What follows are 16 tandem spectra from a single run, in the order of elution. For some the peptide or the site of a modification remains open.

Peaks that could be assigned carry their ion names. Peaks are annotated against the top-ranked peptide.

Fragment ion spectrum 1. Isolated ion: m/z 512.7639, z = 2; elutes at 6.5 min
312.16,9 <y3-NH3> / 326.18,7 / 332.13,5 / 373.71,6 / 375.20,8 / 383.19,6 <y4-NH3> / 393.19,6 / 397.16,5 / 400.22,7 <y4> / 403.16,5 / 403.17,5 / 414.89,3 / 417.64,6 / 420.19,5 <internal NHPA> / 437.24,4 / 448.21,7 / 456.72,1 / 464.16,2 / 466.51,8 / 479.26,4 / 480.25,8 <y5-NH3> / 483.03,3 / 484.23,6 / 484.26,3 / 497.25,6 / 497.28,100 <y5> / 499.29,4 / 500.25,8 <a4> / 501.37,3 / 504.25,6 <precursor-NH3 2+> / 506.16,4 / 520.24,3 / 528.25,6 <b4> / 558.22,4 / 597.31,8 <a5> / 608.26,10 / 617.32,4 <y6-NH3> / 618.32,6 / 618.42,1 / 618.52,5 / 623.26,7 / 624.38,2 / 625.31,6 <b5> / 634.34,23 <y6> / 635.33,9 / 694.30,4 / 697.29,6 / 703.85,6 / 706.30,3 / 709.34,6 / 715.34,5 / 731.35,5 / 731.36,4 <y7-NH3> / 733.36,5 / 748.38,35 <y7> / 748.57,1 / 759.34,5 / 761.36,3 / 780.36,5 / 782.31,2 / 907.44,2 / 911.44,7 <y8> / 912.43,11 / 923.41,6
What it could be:
  LYNHPAGPR 0.99
Mods: none
Calculated monoisotopic mass: 1023.5250 Da

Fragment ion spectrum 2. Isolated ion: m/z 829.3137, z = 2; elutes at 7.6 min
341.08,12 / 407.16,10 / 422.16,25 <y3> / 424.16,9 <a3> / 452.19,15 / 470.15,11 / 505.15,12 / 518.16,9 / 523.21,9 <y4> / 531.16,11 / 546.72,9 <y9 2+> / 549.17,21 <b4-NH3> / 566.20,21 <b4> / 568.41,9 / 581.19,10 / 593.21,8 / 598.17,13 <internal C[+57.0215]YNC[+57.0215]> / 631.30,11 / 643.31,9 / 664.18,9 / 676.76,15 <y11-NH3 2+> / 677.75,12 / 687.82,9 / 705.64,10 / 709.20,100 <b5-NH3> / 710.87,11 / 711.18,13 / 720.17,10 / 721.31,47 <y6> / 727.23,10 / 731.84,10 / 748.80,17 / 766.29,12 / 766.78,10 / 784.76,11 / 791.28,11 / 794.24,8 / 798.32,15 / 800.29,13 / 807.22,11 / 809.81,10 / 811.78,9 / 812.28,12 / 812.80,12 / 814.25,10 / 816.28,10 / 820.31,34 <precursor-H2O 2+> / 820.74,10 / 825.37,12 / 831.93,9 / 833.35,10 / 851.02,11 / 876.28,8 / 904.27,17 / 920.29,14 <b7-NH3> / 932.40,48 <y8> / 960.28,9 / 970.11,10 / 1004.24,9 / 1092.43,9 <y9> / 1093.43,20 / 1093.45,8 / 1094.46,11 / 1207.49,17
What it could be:
  QC[+57.0215]YNC[+57.0215]PNPTTDC[+57.0215]K 0.80

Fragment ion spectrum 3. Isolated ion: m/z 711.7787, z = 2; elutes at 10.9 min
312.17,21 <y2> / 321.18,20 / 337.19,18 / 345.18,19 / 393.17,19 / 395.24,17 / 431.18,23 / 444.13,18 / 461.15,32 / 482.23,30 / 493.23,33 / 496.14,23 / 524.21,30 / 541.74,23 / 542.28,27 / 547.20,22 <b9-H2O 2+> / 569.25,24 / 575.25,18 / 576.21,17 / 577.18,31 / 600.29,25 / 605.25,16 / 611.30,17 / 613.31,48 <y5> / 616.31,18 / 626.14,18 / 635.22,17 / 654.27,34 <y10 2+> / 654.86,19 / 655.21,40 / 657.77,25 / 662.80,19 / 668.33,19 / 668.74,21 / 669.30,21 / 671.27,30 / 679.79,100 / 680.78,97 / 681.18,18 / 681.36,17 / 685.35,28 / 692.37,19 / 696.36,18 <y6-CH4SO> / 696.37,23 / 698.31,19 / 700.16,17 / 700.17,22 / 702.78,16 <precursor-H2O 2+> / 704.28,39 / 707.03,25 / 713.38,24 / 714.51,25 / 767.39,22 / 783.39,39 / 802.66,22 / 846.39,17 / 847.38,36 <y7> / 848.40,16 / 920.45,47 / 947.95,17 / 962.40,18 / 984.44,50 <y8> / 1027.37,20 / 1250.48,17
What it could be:
  DYC[+57.0215]HSM[+15.9949]GIMHR 0.70

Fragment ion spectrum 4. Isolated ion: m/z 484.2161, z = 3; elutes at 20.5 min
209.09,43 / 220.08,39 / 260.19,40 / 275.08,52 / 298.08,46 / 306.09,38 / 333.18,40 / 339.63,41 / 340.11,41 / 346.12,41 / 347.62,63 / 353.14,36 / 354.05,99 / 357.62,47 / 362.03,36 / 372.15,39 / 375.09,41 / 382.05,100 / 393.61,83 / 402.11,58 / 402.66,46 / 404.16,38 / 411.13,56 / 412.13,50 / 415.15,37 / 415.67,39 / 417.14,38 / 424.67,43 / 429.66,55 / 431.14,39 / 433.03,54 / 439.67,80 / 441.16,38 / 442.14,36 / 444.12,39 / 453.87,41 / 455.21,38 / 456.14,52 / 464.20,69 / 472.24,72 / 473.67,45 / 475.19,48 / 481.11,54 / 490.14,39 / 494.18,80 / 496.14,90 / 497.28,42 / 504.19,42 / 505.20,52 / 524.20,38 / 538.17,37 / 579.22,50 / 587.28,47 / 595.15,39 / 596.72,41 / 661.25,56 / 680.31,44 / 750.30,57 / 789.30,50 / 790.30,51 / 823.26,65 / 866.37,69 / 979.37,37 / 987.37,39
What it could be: unknown

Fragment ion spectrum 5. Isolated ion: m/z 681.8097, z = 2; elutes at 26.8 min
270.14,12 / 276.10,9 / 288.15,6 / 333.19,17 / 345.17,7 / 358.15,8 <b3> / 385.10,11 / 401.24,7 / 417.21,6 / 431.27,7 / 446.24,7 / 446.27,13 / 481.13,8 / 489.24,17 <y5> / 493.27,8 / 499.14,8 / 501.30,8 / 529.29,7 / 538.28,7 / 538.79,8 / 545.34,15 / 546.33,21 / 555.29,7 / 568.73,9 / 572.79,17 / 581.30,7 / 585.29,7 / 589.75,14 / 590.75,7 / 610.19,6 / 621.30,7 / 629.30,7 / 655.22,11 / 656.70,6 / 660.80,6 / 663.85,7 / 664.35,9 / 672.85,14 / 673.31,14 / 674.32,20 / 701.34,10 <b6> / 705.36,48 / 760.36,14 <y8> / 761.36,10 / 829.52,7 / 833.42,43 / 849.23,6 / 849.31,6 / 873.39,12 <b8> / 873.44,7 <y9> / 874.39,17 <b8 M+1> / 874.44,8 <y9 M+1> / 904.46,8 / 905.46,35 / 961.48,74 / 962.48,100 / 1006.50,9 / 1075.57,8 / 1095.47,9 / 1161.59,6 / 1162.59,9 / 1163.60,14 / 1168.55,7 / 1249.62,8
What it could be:
  HGYMIVGDPMGGK isolated at M+1 0.70

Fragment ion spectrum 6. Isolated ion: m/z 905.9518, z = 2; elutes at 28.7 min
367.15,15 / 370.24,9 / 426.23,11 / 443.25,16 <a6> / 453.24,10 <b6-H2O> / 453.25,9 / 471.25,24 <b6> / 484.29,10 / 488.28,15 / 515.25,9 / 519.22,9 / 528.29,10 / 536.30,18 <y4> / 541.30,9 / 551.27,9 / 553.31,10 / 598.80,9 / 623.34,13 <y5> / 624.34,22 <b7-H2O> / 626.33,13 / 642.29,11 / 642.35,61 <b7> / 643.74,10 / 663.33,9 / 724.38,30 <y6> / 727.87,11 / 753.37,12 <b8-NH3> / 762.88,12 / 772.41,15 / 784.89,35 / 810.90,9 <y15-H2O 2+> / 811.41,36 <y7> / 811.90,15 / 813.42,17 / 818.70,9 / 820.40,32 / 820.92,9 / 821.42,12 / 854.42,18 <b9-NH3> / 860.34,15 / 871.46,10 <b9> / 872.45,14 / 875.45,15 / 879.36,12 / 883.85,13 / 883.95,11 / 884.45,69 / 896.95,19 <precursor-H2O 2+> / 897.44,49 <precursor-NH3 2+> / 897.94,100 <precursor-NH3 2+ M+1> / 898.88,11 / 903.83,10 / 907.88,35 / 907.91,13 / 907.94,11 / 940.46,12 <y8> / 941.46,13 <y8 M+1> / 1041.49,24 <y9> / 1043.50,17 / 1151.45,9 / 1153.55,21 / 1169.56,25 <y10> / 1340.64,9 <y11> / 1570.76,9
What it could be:
  ATAAGVK[+43.0058]QTESTSFLEK 0.40

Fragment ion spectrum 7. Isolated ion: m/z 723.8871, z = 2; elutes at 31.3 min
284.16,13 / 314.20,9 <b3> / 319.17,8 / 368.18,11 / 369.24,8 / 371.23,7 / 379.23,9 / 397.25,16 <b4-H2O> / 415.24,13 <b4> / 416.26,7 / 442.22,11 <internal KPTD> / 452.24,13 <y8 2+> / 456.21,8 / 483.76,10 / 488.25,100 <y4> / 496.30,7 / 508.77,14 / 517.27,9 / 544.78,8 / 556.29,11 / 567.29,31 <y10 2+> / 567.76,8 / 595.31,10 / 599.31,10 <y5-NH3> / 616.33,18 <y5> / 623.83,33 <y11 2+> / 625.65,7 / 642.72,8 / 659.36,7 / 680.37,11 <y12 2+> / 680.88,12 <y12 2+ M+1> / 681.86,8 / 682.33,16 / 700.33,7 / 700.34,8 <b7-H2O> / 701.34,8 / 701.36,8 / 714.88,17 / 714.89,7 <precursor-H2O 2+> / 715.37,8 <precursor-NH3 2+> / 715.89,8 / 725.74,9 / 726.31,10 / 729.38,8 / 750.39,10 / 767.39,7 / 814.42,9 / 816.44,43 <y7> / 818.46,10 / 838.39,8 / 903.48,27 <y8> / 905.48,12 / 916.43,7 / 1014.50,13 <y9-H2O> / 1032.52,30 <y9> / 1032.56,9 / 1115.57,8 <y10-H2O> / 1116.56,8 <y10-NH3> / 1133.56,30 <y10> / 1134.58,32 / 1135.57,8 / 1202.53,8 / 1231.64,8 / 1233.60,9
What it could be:
  SLLTESSLKPTDR 0.99
Mods: none
Calculated monoisotopic mass: 1445.7726 Da

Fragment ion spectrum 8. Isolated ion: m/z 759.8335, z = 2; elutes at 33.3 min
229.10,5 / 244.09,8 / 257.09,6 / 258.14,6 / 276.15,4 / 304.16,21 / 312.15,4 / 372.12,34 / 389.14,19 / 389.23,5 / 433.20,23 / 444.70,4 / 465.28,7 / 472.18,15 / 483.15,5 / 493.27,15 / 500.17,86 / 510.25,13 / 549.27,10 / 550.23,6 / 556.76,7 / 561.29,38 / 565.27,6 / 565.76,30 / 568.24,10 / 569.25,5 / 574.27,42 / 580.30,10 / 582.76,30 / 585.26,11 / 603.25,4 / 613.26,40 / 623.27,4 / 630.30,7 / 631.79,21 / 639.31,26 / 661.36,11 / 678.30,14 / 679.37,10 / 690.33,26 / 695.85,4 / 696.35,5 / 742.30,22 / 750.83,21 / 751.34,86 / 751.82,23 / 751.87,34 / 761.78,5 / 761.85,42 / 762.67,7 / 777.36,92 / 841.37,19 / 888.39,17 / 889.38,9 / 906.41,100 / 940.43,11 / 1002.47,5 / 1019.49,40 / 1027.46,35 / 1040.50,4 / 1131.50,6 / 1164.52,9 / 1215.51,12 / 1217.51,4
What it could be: unassigned

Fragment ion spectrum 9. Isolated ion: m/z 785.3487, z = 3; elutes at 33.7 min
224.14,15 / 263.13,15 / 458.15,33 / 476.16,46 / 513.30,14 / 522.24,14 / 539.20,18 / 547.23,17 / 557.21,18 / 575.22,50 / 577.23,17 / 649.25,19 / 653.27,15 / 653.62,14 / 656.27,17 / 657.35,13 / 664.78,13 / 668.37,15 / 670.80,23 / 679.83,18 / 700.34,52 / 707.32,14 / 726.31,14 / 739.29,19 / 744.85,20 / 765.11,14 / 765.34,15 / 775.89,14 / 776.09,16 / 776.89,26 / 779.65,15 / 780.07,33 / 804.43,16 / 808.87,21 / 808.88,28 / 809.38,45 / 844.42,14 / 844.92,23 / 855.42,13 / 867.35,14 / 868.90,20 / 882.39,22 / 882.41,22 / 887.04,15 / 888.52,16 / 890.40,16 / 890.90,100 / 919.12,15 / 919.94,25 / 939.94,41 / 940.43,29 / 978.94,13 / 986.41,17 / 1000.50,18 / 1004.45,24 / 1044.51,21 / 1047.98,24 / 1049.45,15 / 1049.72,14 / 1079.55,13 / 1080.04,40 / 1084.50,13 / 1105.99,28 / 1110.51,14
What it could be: unassigned

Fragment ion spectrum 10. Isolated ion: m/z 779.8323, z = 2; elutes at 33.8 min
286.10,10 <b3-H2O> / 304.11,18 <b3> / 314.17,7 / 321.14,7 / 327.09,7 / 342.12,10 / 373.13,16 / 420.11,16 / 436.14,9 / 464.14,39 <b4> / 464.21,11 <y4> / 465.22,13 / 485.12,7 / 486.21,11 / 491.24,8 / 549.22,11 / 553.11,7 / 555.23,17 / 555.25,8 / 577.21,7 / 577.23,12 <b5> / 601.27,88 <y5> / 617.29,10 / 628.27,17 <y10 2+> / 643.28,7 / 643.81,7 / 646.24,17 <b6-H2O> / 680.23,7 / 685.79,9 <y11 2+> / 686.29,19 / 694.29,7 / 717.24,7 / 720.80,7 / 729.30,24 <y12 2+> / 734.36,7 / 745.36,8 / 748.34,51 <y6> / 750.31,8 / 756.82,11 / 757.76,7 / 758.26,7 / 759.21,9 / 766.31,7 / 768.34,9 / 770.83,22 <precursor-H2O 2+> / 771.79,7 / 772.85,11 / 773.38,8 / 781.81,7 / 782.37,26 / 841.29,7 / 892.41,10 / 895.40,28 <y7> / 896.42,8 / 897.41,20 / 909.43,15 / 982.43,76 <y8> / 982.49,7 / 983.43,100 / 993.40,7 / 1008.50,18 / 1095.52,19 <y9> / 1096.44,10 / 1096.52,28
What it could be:
  TSDC[+57.0215]ISFFHGMEK 0.99
Mods: carbamidomethylation on C4
Calculated monoisotopic mass: 1557.6592 Da

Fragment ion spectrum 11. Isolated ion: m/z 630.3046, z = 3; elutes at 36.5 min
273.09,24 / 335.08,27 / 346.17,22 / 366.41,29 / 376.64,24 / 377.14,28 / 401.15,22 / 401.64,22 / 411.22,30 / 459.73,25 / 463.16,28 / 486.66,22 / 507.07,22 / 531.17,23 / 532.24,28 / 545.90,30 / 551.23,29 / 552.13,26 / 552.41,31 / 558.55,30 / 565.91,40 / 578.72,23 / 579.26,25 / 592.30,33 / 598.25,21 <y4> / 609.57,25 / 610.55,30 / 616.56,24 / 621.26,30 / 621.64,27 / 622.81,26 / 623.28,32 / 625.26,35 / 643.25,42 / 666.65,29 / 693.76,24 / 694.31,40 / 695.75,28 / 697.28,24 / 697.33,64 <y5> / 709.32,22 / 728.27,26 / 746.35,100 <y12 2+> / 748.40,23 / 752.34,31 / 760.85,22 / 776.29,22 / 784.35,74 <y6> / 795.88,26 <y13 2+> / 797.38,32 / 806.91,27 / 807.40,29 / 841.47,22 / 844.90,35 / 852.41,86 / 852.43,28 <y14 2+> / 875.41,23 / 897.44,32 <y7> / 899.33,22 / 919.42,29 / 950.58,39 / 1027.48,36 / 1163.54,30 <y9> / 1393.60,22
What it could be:
  GQLVVDNHEISVYQC[+57.0215]K 0.90
Mods: carbamidomethylation on C15
Calculated monoisotopic mass: 1887.9149 Da

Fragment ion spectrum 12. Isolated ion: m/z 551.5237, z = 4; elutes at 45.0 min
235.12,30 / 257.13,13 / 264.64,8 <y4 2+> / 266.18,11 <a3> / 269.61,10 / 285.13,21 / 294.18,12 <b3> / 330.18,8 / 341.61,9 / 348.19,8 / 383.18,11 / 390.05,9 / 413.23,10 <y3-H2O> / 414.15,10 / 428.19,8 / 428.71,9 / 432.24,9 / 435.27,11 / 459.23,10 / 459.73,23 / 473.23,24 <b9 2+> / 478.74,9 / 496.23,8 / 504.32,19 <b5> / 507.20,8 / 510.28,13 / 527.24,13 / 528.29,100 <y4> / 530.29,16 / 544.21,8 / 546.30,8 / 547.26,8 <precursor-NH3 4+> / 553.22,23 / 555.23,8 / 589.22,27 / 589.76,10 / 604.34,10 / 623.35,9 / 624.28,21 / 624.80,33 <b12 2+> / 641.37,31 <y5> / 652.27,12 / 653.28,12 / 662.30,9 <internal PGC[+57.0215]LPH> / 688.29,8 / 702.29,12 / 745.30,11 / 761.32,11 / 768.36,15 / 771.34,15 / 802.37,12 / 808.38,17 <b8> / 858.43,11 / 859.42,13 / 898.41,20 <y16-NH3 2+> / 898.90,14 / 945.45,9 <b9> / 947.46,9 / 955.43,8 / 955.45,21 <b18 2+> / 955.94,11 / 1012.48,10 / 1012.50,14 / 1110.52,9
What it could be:
  IT[-18.0106]PPISC[+57.0215]GHFVGPGC[+57.0215]LPHFK 0.35

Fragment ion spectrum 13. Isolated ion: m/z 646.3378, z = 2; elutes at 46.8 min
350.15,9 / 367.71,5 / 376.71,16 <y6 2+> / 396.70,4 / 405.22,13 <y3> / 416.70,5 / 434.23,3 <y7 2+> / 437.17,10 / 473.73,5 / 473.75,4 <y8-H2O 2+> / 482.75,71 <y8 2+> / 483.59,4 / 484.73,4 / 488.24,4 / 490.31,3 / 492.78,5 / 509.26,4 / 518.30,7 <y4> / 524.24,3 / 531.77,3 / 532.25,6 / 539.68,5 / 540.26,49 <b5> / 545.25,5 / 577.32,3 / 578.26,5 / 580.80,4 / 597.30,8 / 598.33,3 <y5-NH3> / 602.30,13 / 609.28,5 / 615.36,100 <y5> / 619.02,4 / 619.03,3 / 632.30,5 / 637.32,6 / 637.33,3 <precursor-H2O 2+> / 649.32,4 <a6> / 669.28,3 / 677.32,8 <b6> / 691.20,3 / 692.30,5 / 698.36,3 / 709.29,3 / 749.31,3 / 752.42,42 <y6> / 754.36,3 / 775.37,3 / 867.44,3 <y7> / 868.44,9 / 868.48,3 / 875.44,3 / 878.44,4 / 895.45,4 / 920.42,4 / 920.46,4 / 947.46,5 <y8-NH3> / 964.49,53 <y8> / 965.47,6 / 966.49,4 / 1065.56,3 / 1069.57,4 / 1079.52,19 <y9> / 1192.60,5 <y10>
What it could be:
  VLDPDHPLMVR 0.99
Mods: none
Calculated monoisotopic mass: 1290.6754 Da

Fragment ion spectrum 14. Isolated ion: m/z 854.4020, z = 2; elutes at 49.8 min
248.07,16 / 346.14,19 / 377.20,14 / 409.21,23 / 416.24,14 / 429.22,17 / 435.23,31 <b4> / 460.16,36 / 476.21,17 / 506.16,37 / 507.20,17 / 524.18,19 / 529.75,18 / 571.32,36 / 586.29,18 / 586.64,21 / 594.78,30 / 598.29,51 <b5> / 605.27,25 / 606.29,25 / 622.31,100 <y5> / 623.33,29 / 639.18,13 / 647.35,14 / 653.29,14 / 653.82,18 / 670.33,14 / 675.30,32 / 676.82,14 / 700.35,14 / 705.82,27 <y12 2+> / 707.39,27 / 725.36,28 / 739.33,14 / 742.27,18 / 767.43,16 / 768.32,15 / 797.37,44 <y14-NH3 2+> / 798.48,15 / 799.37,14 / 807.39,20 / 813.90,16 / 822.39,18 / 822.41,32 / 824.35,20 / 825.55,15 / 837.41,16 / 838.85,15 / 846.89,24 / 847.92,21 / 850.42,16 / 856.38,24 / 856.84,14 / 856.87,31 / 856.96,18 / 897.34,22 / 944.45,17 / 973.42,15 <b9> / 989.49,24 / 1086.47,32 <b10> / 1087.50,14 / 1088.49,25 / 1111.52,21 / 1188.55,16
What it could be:
  PTVHYNM[+15.9949]GGIPTNYK 0.60

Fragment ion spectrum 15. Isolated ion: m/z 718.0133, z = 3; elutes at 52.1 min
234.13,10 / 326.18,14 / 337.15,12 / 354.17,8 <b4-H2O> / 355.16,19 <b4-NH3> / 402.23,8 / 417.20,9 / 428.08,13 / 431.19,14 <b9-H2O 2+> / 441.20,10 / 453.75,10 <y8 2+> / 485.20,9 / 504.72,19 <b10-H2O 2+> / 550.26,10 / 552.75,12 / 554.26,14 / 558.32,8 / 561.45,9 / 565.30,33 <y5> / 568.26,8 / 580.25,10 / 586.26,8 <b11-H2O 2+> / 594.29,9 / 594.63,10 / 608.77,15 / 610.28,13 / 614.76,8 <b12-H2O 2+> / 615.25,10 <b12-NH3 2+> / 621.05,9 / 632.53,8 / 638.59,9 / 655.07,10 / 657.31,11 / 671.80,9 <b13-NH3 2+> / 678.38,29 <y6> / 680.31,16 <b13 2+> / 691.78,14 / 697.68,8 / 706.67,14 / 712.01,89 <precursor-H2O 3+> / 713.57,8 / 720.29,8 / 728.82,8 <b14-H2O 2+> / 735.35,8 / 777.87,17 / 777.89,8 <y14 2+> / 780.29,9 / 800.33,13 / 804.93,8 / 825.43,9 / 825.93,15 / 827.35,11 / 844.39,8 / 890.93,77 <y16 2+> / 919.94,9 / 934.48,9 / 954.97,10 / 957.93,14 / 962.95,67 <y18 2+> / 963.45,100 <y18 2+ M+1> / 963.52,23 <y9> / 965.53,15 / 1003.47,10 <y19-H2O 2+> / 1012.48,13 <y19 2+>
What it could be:
  QVGSPESGHFYGLDLYGGLR 0.90
Mods: none
Calculated monoisotopic mass: 2151.0385 Da

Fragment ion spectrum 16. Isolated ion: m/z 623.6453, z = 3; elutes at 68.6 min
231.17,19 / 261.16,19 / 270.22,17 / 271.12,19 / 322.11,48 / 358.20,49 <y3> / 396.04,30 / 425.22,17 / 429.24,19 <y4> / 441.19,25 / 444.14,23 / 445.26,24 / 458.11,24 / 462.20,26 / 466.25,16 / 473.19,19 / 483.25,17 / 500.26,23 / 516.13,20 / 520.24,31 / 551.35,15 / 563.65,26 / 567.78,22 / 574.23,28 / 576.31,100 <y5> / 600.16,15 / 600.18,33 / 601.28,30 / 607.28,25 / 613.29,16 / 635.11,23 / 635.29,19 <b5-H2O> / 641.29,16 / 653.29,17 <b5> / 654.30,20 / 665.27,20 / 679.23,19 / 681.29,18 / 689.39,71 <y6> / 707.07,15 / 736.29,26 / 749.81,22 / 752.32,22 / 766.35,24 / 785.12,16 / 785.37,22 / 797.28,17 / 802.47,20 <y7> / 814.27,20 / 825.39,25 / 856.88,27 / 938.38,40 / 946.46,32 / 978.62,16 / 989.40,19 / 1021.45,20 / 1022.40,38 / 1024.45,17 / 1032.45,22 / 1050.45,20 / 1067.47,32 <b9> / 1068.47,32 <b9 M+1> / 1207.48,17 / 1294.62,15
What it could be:
  KFFDDLGDELLFAKPN 0.90
Mods: none
Calculated monoisotopic mass: 1867.9356 Da

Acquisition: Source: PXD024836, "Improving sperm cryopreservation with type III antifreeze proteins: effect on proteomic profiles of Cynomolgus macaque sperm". Sample details: organism: Macaca fascicularis; material: sperm. The peptides come from proteins digested with trypsin. MS used: timsTOF Pro.